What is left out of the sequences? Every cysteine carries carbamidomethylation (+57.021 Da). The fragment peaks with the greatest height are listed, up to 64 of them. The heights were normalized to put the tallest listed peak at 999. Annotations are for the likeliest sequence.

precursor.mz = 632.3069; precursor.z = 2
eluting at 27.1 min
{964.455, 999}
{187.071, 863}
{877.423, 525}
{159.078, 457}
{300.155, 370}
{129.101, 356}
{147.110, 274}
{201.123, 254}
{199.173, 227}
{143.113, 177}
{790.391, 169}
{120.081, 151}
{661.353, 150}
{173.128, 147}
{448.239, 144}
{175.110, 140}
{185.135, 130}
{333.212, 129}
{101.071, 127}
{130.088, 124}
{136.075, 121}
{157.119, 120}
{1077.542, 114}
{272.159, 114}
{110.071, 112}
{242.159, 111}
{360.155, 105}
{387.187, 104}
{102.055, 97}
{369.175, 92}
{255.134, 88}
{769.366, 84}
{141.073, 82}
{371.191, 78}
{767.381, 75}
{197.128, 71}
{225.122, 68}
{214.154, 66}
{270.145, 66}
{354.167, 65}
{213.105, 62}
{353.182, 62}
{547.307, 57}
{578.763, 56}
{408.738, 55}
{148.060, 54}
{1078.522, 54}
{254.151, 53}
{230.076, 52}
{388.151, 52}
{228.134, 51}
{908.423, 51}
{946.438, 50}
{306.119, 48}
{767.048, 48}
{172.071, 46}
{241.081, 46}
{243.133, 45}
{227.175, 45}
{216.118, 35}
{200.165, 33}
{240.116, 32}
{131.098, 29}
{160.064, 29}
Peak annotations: y3 +SVK 333.21, y4 +D 448.24, y5 +V 547.31, y6 +N 661.35, y7 +E 790.39, y8 +S 877.42, y9 +S 964.46, y10 +L 1077.54, b2 +DA 187.07, b3 +L 300.16, b4 +S 387.19, y1-H2O 129.10, y1-NH3 130.09, y9-H2O 946.44, b4-H2O 369.18, a2 159.08, a3 272.16, internal LS-CO 173.13, internal LS 201.12, imm(E) 102.06
Rank 1: DALSSENVDSVK
Est. probability: 0.99
Monoisotopic mass: 1262.5990 Da
Mass error: +0.2 ppm
Matched intensity: 60%
Cleavages seen: 8 of 11

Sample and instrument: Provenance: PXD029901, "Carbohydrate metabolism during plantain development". The sample was taken from Musa AAB Group. Fruit pulp proteomes of two plantain banana cultivars were followed from bunch emergence to maturity to study starch and sugar synthesis and breakdown. Five plants per cultivar were sampled repeatedly, one fruit per plant, at successive weeks after bunch emergence (6 to 12 weeks analysed by proteomics), combined with metabolite quantification and flux modelling. Sample details: material: fruit pulp; extract: phenol extraction, ammonium acetate precipitation, tryptic digest. For digestion, trypsin was used. The instrument in this experiment was Q Exactive.